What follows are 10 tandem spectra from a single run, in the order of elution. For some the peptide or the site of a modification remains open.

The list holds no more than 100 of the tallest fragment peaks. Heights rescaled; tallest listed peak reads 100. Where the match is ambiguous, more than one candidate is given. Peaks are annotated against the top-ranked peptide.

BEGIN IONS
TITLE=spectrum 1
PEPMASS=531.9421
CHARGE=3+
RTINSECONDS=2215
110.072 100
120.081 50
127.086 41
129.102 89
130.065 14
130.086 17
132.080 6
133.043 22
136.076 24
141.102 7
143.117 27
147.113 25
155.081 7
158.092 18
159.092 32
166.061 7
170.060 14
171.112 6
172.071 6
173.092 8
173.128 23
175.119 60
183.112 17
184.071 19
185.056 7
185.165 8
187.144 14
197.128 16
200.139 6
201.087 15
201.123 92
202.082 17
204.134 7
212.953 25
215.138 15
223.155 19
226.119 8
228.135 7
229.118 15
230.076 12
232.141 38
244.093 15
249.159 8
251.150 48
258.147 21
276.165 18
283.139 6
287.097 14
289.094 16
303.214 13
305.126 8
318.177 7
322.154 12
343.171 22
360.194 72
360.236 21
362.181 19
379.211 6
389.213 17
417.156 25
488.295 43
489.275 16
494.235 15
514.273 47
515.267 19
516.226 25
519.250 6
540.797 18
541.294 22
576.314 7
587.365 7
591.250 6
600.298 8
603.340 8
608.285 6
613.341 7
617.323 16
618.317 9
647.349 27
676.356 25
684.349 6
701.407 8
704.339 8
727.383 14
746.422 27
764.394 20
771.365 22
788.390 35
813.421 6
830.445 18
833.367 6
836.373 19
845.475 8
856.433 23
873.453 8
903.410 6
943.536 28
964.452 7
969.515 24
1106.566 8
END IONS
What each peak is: none made
Putative peptide: no confident match

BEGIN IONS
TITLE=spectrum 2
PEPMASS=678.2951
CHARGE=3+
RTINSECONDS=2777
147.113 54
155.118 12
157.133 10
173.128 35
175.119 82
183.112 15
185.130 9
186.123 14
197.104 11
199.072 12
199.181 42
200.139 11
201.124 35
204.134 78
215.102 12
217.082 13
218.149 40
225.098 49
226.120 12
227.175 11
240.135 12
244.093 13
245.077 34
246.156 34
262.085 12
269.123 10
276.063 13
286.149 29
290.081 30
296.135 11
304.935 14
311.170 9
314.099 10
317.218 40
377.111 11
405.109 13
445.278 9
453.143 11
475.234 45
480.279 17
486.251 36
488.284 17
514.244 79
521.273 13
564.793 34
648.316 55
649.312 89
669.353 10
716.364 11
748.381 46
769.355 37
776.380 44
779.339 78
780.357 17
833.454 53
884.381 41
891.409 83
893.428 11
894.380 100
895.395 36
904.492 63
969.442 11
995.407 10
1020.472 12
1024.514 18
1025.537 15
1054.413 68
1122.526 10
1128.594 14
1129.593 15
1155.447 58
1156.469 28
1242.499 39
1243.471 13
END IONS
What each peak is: [(147.113, "y(1)"), (186.123, "y(2)-H2O"), (204.134, "y(2)"), (269.123, "b(2)-NH3"), (286.149, "b(2)"), (317.218, "y(3)"), (405.109, "DC(+57.02)E internal"), (453.143, "C(+57.02)EY internal"), (480.279, "y(4)"), (748.381, "a(6)"), (769.355, "y(6)"), (776.380, "b(6)"), (884.381, "y(7)"), (891.409, "b(7)"), (995.407, "y(8)-NH3")]
Putative peptide: REPM(+15.99)FVDEQDC(+57.02)EYLGK selected as M+1
Certainty: possible, 60%
Other candidates: REPM(+15.99)FVDEQ(+0.98)DC(+57.02)EYLGK - unlikely, 30%
Protein's organism: Dreissena polymorpha

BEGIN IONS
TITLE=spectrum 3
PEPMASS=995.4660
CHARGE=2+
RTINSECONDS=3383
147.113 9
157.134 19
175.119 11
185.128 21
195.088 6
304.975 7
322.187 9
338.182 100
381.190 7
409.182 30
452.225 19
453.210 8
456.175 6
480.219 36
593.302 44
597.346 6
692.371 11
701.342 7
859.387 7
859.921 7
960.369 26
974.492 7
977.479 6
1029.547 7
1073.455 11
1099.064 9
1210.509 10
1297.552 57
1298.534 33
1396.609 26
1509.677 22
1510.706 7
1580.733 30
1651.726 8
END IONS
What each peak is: [(157.134, "AL-CO internal"), (175.119, "y(1)"), (185.128, "AL internal"), (322.187, "HAL internal"), (338.182, "y(2)"), (381.190, "a(4)"), (409.182, "b(4)"), (452.225, "a(5)"), (453.210, "y(3)"), (480.219, "b(5)"), (593.302, "b(6)"), (692.371, "b(7)"), (859.387, "y(15)++"), (960.369, "y(8)"), (1029.547, "b(10)"), (1073.455, "y(9)"), (1210.509, "y(10)"), (1297.552, "y(11)"), (1396.609, "y(12)"), (1509.677, "y(13)"), (1580.733, "y(14)"), (1651.726, "b(16)")]
Putative peptide: DGVHALVSHLGYGDDDYR selected as M+1
Certainty: confident, 99%
Chemical formula: C86H125N25O30
Calculated monoisotopic mass: 1987.9024 Da
Protein's organism: Dreissena polymorpha

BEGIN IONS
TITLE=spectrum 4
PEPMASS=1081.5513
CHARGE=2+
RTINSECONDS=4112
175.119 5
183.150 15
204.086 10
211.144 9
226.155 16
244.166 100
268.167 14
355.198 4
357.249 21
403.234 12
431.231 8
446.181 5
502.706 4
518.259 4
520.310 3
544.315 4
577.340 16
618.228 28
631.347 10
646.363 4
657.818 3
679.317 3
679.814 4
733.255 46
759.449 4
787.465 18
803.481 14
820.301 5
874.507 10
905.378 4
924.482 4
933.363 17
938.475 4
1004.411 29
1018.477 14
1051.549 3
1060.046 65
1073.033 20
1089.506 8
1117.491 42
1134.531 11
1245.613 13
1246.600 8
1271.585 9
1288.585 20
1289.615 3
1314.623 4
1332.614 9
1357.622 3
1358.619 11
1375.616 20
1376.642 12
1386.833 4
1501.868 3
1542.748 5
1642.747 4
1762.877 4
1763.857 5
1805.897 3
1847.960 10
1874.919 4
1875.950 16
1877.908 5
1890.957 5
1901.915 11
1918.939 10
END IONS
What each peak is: [(183.150, "PI-CO internal"), (211.144, "PI internal"), (226.155, "y(2)-H2O"), (244.166, "y(2)"), (268.167, "PIG internal"), (355.198, "SPIG internal"), (357.249, "y(3)"), (431.231, "PIGY internal"), (446.181, "b(3)"), (502.706, "b(9)++"), (520.310, "y(4)"), (544.315, "PIGYL internal"), (577.340, "y(5)"), (618.228, "b(5)"), (679.317, "b(12)-H2O++"), (679.814, "b(12)-NH3++"), (733.255, "b(6)"), (787.465, "y(7)"), (820.301, "b(7)"), (874.507, "y(8)"), (905.378, "a(8)"), (933.363, "b(8)"), (1004.411, "b(9)"), (1073.033, "precursor-NH3++"), (1117.491, "b(10)"), (1271.585, "b(11)-NH3"), (1288.585, "b(11)"), (1357.622, "b(12)-H2O"), (1358.619, "b(12)-NH3"), (1375.616, "b(12)"), (1901.915, "b(17)-NH3"), (1918.939, "b(17)")]
Putative peptide: RC(+57.02)EGDDSIAIK(+43.01)SPIGYLPK
Certainty: probable, 90%
Chemical formula: C93H152N26O31S
Calculated monoisotopic mass: 2161.0838 Da
Error: +2.0 ppm
Protein's organism: Dreissena polymorpha

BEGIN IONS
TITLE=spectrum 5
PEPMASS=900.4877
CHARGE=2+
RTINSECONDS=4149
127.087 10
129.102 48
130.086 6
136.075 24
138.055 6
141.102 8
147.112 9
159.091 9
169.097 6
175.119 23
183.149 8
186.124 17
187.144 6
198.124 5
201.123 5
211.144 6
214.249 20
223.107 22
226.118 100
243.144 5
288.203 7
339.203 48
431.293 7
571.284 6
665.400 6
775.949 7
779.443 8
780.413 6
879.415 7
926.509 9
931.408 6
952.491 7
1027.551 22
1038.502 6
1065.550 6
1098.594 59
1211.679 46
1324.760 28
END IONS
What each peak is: [(129.102, "y(1)-H2O"), (130.086, "y(1)-NH3"), (136.075, "Imm-Y"), (147.112, "y(1)"), (223.107, "a(2)"), (339.203, "PQL internal"), (431.293, "y(3)"), (571.284, "b(5)-H2O"), (665.400, "y(5)"), (779.443, "y(6)"), (926.509, "y(7)"), (1027.551, "y(8)"), (1098.594, "y(9)"), (1211.679, "y(10)"), (1324.760, "y(11)")]
Putative peptide: SYPQLLATFNAYK(+57.02)VK
Certainty: likely, 70%

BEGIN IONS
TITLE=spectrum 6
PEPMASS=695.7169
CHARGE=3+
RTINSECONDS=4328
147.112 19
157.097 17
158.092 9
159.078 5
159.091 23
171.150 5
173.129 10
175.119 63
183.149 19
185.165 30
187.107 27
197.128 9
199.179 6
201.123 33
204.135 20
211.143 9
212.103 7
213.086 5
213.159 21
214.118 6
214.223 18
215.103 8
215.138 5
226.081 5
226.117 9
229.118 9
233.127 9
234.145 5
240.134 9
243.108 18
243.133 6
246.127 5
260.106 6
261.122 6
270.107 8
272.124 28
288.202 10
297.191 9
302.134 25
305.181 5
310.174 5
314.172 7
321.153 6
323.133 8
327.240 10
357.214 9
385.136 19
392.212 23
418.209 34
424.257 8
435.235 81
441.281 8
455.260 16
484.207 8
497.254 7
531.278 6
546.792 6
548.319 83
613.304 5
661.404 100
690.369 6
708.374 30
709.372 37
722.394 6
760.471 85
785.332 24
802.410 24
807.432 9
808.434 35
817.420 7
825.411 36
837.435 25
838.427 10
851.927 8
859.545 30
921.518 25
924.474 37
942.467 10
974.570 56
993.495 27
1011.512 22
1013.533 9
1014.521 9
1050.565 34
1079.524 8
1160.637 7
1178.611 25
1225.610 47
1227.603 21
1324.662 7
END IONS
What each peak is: [(158.092, "y(1)-NH3"), (175.119, "y(1)"), (185.165, "VL-CO internal"), (187.107, "VS internal"), (211.143, "b(2)-NH3"), (212.103, "NP internal"), (213.159, "VL internal"), (214.118, "VN internal"), (215.103, "DV internal"), (233.127, "PY-CO internal"), (261.122, "PY internal"), (270.107, "PGD internal"), (302.134, "DVS internal"), (314.172, "VDV internal"), (321.153, "y(2)-NH3"), (327.240, "b(3)"), (385.136, "PGDD internal"), (418.209, "y(3)-NH3"), (424.257, "b(4)-NH3"), (435.235, "y(3)"), (441.281, "b(4)"), (484.207, "PGDDV internal"), (497.254, "b(10)-H2O++"), (546.792, "b(11)-H2O++"), (548.319, "y(4)"), (613.304, "b(12)++"), (661.404, "y(5)"), (760.471, "y(6)"), (825.411, "b(8)"), (859.545, "y(7)"), (924.474, "b(9)"), (974.570, "y(8)"), (993.495, "b(10)-H2O"), (1011.512, "b(10)"), (1225.610, "b(12)"), (1324.662, "b(13)")]
Putative peptide: KVVNPGDDVSVDVVLLPYR selected as M+1
Certainty: confident, 99%
Chemical formula: C94H154N24O29
Calculated monoisotopic mass: 2083.1314 Da
Protein's organism: Dreissena polymorpha

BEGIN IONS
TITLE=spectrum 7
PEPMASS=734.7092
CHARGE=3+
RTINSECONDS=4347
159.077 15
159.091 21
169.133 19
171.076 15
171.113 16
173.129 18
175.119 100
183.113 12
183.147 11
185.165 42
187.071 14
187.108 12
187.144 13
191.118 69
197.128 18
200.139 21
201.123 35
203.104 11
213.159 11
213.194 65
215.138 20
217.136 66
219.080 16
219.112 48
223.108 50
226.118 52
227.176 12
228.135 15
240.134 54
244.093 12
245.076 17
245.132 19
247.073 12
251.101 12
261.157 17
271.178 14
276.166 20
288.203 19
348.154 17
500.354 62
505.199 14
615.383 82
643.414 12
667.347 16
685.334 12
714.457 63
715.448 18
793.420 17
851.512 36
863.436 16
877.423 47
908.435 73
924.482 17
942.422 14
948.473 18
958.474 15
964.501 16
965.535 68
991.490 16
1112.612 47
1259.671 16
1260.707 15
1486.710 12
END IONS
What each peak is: [(175.119, "y(1)"), (191.118, "a(2)"), (219.112, "b(2)"), (271.178, "y(2)-NH3"), (288.203, "y(2)"), (348.154, "b(3)"), (500.354, "y(4)"), (615.383, "y(5)"), (714.457, "y(6)"), (851.512, "y(7)"), (863.436, "y(14)++"), (942.422, "b(8)"), (965.535, "y(8)"), (1112.612, "y(9)"), (1259.671, "y(10)")]
Putative peptide: FAEKDTSYFFNHVDLVIR selected as M+1
Certainty: confident, 99%
Chemical formula: C103H149N25O29
Calculated monoisotopic mass: 2200.0953 Da
Protein's organism: Dreissena polymorpha

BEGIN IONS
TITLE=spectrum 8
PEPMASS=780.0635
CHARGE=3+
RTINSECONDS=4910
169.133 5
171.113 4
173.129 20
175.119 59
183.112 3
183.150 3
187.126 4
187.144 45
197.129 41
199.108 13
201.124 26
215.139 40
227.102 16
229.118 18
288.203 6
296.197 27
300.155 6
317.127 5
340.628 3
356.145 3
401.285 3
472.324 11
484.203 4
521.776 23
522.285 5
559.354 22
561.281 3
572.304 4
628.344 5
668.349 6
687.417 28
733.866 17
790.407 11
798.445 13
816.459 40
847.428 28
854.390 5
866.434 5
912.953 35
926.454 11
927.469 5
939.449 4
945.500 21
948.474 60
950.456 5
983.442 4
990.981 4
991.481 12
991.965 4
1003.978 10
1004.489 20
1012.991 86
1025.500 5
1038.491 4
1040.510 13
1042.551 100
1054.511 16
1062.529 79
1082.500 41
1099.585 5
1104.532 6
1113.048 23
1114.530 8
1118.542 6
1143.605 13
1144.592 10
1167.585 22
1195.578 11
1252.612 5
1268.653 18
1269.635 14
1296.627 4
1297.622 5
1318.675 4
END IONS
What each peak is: none made
Putative peptide: not identified

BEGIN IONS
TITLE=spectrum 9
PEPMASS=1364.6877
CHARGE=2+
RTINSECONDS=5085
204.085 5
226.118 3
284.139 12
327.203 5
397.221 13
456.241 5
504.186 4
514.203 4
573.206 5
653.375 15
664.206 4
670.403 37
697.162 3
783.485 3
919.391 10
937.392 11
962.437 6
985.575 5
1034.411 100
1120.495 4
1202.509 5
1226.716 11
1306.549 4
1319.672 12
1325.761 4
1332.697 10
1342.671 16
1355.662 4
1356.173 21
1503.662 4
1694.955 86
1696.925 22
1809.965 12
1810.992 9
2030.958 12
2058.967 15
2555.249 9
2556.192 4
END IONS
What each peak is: [(284.139, "PW internal"), (397.221, "IPW internal"), (504.186, "b(4)"), (653.375, "y(5)-NH3"), (664.206, "b(5)"), (670.403, "y(5)"), (783.485, "y(6)"), (919.391, "b(7)"), (985.575, "y(8)"), (1034.411, "b(8)"), (1202.509, "b(10)"), (1226.716, "y(10)"), (1355.662, "precursor-H2O++"), (1356.173, "precursor-NH3++"), (1694.955, "y(15)"), (1809.965, "y(16)"), (2030.958, "a(18)"), (2058.967, "b(18)")]
Putative peptide: WN(-17.03)GYC(+57.02)VRDPASNVQITTIPWIVR
Certainty: unlikely, 35%

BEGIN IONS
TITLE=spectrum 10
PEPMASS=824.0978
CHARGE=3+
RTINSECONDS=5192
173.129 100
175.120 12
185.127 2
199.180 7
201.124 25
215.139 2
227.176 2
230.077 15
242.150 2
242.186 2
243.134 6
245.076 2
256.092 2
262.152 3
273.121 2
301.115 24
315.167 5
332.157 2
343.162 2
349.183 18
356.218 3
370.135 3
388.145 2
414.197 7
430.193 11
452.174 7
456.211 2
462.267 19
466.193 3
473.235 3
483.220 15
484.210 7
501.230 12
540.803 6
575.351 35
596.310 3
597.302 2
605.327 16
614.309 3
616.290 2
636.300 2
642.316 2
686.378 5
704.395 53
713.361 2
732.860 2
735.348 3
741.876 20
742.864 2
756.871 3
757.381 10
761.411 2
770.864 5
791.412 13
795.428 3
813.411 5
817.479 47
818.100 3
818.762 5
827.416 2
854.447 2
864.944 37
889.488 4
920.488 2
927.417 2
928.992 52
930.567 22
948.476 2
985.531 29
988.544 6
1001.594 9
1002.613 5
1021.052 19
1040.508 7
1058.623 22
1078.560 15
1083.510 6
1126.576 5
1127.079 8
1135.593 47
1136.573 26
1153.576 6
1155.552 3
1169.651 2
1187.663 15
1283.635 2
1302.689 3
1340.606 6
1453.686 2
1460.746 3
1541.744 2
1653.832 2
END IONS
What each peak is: [(173.129, "a(2)"), (175.120, "y(1)"), (185.127, "AI internal"), (199.180, "LI-CO internal"), (201.124, "b(2)"), (215.139, "IE-CO internal"), (227.176, "LI internal"), (230.077, "ND internal"), (242.150, "GAL internal"), (242.186, "IK internal"), (243.134, "IE internal"), (262.152, "y(2)"), (301.115, "NDA internal"), (315.167, "b(3)"), (332.157, "y(3)-NH3"), (343.162, "IND internal"), (349.183, "y(3)"), (356.218, "LIE internal"), (414.197, "INDA internal"), (430.193, "b(4)"), (462.267, "y(4)"), (473.235, "a(5)"), (483.220, "b(5)-H2O"), (484.210, "b(5)-NH3"), (501.230, "b(5)"), (575.351, "y(5)"), (596.310, "b(6)-H2O"), (614.309, "b(6)"), (642.316, "b(12)++"), (686.378, "y(6)-H2O"), (704.395, "y(6)"), (713.361, "y(13)++"), (732.860, "y(14)-H2O++"), (735.348, "b(14)++"), (741.876, "y(14)++"), (770.864, "b(15)++"), (791.412, "y(15)++"), (817.479, "y(7)"), (818.100, "precursor-H2O+++"), (827.416, "b(16)++"), (864.944, "y(16)++"), (889.488, "b(8)"), (920.488, "y(17)-NH3++"), (928.992, "y(17)++"), (930.567, "y(8)"), (948.476, "b(18)++"), (985.531, "y(18)++"), (988.544, "b(9)"), (1001.594, "y(9)"), (1021.052, "y(19)++"), (1058.623, "y(10)"), (1078.560, "y(20)++"), (1126.576, "y(21)-H2O++"), (1127.079, "y(21)-NH3++"), (1135.593, "y(21)++"), (1169.651, "y(11)-H2O"), (1187.663, "y(11)"), (1283.635, "b(12)"), (1653.832, "b(16)")]
Putative peptide: SINDAIKFVGTDEGALIEILSSR + a sodium ion in place of a proton (+21.982 Da) (site open)
Certainty: probable, 90%

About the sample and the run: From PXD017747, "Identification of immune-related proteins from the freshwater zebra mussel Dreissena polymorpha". Species: Dreissena polymorpha. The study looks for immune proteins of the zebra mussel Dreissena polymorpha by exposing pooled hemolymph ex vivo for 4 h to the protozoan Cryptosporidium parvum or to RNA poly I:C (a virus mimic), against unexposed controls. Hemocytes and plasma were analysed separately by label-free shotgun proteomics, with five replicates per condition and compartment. The proteins had been digested by trypsin. Measured on Q Exactive HF.